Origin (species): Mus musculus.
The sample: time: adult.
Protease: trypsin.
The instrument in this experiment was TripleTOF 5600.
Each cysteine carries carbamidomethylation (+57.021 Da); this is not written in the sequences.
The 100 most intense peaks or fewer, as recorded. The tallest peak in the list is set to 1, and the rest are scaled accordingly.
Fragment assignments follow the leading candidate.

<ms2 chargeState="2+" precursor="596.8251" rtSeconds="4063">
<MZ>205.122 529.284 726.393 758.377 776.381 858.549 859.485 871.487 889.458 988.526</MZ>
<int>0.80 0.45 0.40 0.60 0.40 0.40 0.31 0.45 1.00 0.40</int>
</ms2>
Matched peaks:
205.122 → y2
758.377 → b6-H2O
776.381 → b6
889.458 → b7
988.526 → b8
Match: QIEELYLVSV
Probability correct: 90%
Modifications: none | Precursor error: -2.6 ppm | Share of listed intensity explained: 61% | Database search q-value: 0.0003 | Protein match: Long-chain-fatty-acid--CoA ligase 6 (Acsl6, Q91WC3) | Location: 688-697 | Observed mass: 1191.636 Da